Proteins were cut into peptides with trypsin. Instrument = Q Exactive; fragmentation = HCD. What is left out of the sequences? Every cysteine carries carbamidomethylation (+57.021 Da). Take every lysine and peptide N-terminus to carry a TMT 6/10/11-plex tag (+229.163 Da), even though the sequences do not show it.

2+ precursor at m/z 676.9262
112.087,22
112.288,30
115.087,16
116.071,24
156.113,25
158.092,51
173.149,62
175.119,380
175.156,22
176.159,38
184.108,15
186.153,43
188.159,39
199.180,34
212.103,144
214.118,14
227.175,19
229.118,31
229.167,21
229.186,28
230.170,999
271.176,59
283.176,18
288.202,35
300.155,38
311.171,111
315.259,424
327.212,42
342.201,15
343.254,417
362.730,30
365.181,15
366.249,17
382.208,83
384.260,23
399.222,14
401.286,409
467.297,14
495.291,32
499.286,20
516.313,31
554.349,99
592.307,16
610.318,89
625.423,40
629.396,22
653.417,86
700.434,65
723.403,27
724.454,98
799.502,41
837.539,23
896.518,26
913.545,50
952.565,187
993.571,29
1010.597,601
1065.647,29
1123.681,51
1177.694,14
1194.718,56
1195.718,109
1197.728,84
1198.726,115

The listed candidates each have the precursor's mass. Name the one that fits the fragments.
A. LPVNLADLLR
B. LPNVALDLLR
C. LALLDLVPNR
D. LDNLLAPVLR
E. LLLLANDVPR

Answer: B
A count of matched b and y ions gives 12 for A, 16 for B, 3 for C, 5 for D and 3 for E.

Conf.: almost certain
Annotation: {"230.170": "whole tag", "1010.597": "y9+", "315.259": "a1+", "343.254": "b1+", "401.286": "y3+", "175.119": "y1+", "952.565": "b7+", "212.103": "int PN", "311.171": "int PNV", "554.349": "b3+", "724.454": "b5+", "610.318": "int PNVALD", "653.417": "b4+", "382.208": "int PNVA", "700.434": "y6+", "271.176": "y2-NH3+", "158.092": "y1-NH3+", "913.545": "y8+", "799.502": "y7+", "625.423": "a4+", "300.155": "int ALD", "288.202": "y2+", "199.180": "int LL-CO", "495.291": "int PNVAL", "516.313": "y4+", "229.118": "int LD", "1065.647": "b8+", "993.571": "y9-NH3+", "896.518": "y8-NH3+", "384.260": "y3-NH3+", "837.539": "b6+", "112.087": "R-NH3 immonium", "629.396": "y5+", "499.286": "y4-NH3+", "227.175": "int LL", "342.201": "int LDL", "184.108": "int PN-CO", "399.222": "int VALD", "214.118": "int NV"}